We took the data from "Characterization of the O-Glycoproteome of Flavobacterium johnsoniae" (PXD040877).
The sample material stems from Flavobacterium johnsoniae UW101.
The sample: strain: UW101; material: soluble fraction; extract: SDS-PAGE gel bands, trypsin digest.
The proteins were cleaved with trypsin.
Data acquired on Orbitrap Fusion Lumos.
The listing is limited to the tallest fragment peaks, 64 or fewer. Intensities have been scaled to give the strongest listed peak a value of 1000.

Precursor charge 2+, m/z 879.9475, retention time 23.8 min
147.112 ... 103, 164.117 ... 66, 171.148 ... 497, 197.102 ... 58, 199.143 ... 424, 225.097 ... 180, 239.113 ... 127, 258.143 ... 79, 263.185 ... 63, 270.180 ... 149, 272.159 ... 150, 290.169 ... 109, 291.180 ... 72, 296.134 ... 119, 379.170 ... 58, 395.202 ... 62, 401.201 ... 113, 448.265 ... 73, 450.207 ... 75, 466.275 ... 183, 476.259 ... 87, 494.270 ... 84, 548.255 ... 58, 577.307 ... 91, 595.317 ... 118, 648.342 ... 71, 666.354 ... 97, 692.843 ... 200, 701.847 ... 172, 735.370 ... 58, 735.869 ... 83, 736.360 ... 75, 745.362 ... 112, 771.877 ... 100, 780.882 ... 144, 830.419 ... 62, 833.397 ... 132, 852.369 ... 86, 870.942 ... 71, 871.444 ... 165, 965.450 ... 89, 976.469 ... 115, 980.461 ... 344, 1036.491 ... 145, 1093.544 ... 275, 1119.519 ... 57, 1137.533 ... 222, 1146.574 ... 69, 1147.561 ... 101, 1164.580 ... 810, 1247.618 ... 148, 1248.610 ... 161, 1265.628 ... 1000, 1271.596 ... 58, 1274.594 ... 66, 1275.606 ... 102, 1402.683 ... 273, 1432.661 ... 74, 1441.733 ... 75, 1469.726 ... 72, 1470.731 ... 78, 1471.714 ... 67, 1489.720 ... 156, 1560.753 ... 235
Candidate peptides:
- VVASHTAIFREEEE[+14.0157]K: 0.90
Modified residues: methylation on E14
Chemical formula: C77H123N21O26
Intensity explained: 85%
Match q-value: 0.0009
Protein: 30S ribosomal protein S1 (rpsA, A5FG81)
Protein's organism: Flavobacterium johnsoniae
Neutral mass: 1757.880 Da
Order not shown by the fragments: R10-E11
Interpreted peaks: y1 at 147.112; a2 at 171.148; internal-SH-CO at 197.102; b2 at 199.143; internal-SH at 225.097; internal-HT at 239.113; internal-VAS at 258.143; b3 at 270.180; y2-H2O at 272.159; y2 at 290.169; internal-ASH at 296.134; internal-VASH at 395.202; y3-H2O at 401.201; a5 at 466.275; b5-H2O at 476.259; b5 at 494.270; y4 at 548.255; b6-H2O at 577.307; b6 at 595.317; b7-H2O at 648.342; b7 at 666.354; y11-H2O 2+ at 692.843; y11 2+ at 701.847; b13 2+ at 735.370; b13 2+ 13C at 735.869; y12-H2O 2+ at 736.360; y12 2+ at 745.362; y13-H2O 2+ at 771.877; y13 2+ at 780.882; y14 2+ at 830.419; y6 at 833.397; parent-H2O 2+ at 870.942; parent-NH3 2+ at 871.444; y7 at 980.461; y8 at 1093.544; y9-H2O at 1146.574; y9-NH3 at 1147.561; y9 at 1164.580; y10-H2O at 1247.618; y10-NH3 at 1248.610; y10 at 1265.628; y11 at 1402.683; a13 at 1441.733; b13 at 1469.726; b13 13C at 1470.731; y12-H2O at 1471.714; y12 at 1489.720; y13 at 1560.753